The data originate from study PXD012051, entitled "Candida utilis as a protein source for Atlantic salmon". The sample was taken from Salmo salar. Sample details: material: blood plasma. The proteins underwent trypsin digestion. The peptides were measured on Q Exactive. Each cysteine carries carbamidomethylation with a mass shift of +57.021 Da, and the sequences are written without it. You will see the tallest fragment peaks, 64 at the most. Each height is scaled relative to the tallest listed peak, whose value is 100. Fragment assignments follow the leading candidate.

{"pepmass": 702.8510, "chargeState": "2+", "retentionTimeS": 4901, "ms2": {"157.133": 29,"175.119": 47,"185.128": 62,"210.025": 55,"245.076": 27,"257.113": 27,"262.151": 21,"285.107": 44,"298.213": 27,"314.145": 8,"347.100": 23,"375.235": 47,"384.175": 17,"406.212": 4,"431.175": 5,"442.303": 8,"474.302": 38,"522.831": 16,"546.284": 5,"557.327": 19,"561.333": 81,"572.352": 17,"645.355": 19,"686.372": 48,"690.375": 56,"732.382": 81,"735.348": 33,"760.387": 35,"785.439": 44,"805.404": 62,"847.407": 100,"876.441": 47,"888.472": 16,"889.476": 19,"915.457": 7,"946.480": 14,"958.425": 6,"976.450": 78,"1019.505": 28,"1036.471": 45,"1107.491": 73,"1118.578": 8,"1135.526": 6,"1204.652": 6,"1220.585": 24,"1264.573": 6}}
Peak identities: 175.119 = y1 | 572.352 = y5 | 732.382 = y6 | 847.407 = y7 | 976.450 = y8 | 1107.491 = y9 | 1220.585 = y10 | 185.128 = b2 | 298.213 = b3 | 157.133 = a2
Candidate peptides: {"LAIMEN[Deamidated]CNVLAR": 0.99}
Calculated monoisotopic mass: 1403.6901 Da; Intensity explained: 36%; Bond coverage: 7 of 11; Measured neutral mass: 1403.687 Da